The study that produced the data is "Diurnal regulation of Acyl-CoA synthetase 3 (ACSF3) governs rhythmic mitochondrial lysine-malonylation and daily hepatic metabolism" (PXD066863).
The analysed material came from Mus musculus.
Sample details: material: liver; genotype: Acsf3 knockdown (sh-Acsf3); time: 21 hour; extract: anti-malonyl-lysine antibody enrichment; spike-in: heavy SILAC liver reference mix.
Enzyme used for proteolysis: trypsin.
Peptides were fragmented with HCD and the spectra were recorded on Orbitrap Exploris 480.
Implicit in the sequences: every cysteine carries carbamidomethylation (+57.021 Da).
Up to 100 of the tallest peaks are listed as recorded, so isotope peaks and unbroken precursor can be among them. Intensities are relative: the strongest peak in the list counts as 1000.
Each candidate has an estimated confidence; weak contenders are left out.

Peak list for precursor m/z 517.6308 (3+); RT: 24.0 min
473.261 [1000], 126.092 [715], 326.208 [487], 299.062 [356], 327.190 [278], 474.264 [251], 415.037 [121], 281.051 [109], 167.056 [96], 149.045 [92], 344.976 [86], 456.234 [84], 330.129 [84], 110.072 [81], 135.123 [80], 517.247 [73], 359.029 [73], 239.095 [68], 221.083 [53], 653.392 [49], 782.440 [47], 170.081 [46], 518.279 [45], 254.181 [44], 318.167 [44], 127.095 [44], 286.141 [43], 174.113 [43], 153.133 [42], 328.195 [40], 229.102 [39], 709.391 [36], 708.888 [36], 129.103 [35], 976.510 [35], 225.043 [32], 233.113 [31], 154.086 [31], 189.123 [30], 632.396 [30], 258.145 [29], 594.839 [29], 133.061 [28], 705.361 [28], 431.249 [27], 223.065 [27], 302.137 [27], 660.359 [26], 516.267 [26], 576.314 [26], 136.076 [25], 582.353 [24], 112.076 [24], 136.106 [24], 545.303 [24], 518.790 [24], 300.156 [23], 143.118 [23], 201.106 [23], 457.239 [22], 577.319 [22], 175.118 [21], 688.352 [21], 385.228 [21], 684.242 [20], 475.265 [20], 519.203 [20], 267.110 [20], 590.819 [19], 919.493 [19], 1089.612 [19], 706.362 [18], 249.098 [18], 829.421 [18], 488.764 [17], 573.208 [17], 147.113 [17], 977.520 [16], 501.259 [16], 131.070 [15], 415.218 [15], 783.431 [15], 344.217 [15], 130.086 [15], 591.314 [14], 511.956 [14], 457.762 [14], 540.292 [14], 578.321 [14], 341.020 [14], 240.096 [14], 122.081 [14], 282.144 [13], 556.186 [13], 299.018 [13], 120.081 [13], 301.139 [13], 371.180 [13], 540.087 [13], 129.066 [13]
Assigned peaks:
y1 +K[Label:13C(6)]	153.13
y2 +T	254.18
y6	582.35
y7 +A	653.39
y8 +E	782.44
y9 +H	919.49
y10 +G	976.51
y10++	488.76
y11 +L	1089.61
y11++	545.30
y12++ +V	594.84
y13++ +M	660.36
y14++ +P	708.89
b6	632.40
b7++ +H	385.23
y1-H2O	135.12
y1-NH3	136.11
b11-H2O++	540.29
b12-H2O++	590.82
b12-NH3++	591.31
parent-NH3+++	511.96
imm(H)	110.07
y14++ M+1	709.39
y10 M+1	977.52
First choice: K[Label:13C(6)]PMVLGHEAAGTVTK[Label:13C(6)] [high]
Molecular formula: C55[13C]12H115N19O20S | Theoretical neutral mass: 1549.8689 Da | Explained intensity: 12% | Cleavages seen: 11 of 14 | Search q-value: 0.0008 | Measured neutral mass: 1549.871 Da